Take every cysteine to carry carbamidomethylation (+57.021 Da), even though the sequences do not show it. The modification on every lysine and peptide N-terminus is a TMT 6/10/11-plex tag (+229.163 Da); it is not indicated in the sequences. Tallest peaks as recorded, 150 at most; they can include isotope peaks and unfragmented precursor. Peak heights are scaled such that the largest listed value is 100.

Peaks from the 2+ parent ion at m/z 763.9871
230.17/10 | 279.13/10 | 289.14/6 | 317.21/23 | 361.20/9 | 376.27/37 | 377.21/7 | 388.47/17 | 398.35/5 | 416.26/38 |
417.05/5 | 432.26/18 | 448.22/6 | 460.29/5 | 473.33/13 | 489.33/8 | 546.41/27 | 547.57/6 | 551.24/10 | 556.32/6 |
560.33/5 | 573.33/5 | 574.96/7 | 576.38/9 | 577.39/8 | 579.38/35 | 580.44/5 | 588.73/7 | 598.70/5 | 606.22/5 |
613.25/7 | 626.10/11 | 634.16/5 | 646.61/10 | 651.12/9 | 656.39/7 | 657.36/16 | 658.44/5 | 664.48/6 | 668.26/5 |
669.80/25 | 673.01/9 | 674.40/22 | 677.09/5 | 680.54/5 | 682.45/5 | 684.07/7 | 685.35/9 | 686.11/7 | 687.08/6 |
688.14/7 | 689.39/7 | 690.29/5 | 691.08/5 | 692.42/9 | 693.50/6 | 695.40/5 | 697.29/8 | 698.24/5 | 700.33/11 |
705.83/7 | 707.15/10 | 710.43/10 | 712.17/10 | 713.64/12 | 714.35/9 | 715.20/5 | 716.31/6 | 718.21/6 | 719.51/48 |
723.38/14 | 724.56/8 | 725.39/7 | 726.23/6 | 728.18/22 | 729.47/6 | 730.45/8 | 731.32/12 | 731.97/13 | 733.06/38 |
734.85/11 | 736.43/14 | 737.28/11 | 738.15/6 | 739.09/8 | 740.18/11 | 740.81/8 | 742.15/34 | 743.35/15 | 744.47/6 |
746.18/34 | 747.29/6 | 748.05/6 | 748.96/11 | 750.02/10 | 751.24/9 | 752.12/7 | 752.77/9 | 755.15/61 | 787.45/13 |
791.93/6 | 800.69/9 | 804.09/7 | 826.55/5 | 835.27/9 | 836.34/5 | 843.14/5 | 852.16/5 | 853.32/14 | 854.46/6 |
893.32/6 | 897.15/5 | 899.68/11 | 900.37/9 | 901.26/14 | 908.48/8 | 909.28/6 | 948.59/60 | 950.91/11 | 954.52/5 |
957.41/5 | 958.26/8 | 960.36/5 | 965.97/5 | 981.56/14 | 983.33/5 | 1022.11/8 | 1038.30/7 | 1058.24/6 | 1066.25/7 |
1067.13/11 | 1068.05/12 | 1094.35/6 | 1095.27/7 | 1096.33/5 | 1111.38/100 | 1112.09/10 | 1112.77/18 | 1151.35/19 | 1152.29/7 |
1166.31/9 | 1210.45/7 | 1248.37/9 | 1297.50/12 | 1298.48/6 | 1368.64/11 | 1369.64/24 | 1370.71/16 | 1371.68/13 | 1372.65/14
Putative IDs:
* SVPLNIQGLK (firm, 99%)
PTMs: only the fixed ones | Molecular formula: C64[13C]8H125N15[15N]2O18 | Calculated monoisotopic mass: 1525.9598 Da | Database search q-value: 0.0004 | Observed mass: 1525.960 Da
Fragment matches:
289.14  a1
317.21  b1
376.27  y1
377.21  y1 13C
416.26  b2
489.33  y2
546.41  y3
547.57  y3 13C
656.39  y4-H2O
657.36  y4-NH3
658.44  y4-NH3 13C
674.40  y4
723.38  b5-NH3
724.56  b5-NH3 13C
755.15  precursor-H2O(2+)
787.45  y5
981.56  b7

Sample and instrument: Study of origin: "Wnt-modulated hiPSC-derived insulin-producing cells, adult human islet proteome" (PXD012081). Sample source (organism): Homo sapiens. Sample details: run type: fraction series; material: hiPSC-derived pancreatic endocrine cells and adult pancreatic islets (mixed in TMT pool); extract: basic pH reversed-phase peptide fraction. Protein digestion was performed with trypsin. How were the spectra acquired? On Orbitrap Fusion, using CID. Fragment m/z values are accurate only to about 0.5.